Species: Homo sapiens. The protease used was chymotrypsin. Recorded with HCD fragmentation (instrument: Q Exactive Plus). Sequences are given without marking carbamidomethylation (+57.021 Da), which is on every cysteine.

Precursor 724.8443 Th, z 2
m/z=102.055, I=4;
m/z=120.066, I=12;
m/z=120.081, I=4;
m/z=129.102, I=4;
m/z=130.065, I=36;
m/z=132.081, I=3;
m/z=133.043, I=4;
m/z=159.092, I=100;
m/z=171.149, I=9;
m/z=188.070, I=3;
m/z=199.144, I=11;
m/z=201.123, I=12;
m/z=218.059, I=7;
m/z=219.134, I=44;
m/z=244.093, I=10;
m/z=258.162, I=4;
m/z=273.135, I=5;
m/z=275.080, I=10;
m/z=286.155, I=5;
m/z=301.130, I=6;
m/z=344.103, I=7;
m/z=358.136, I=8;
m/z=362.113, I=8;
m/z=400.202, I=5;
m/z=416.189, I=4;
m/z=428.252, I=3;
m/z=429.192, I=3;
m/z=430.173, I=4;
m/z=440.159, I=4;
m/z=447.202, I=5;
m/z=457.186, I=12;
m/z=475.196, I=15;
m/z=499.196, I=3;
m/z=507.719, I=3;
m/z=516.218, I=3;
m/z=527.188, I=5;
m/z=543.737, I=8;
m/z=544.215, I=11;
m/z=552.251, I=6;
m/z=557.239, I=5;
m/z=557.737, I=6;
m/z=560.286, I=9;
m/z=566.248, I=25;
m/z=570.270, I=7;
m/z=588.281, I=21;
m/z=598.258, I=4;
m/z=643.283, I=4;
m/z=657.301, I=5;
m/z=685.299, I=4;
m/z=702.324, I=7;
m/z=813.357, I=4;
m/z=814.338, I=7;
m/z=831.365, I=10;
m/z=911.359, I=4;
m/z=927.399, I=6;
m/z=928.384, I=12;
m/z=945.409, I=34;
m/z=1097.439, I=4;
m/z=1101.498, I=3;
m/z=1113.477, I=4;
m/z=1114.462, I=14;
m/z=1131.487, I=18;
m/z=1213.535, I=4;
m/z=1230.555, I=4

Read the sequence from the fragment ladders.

Precursor neutral mass is 1447.674 Da (m/z 724.8443, charge state 2+).

b ladder, read from the N-terminal end, beginning with a proton (1.007):
b2 218.059: +217.052 = tentatively C(+57.02) + G, order unknown
b3 275.080: +57.021 = G
b4 362.113: +87.033 = S
b5 475.196: +113.083 = L/I
b6 588.281: +113.085 = L/I
b7 702.324: +114.043 = N
b8 831.365: +129.041 = E
b9 945.409: +114.044 = N
b10 1131.487: +186.078 = W
b11 1230.555: +99.068 = V
Spacing between the final b ion and MH+ minus water: 200.12 = tentatively L/I + S, or T + V, order unknown

These singly charged ions give only part of the sequence: [217.052]GSLLNENWV[200.12]. I and L are not distinguished.

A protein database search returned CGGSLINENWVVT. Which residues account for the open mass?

C(cam)G weighs 217.052, for the gap of 217.052.
VT weighs 200.116, for the gap of 200.12.
The peptide's calculated mass is 1447.677 Da.

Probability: 99%
Peak assignments:
ion	m/z
y1 +T	120.066
y2 +V	219.134
b2 +CG	218.059
b3 +G	275.080
b4 +S	362.113
b5 +L	475.196
b6 +I	588.281
b7 +N	702.324
b8 +E	831.365
b9 +N	945.409
b10 +W	1131.487
b11 +V	1230.555
y1-H2O	102.055
y2-H2O	201.123
b4-H2O	344.103
b5-H2O	457.186
b6-H2O	570.270
b7-NH3	685.299
b8-H2O	813.357
b8-NH3	814.338
b9-H2O	927.399
b9-NH3	928.384
b10-H2O	1113.477
b10-NH3	1114.462
b11-NH3	1213.535
a1	133.043
a5	447.202
a6	560.286
VV-CO internal	171.149
VV internal	199.144
NE internal	244.093
WV-CO internal	258.162
NW-CO internal	273.135
WV internal	286.155
NW internal	301.130
NEN internal	358.136
SLIN internal	428.252
ENW internal	430.173
NENW internal	544.215
imm(W)	159.092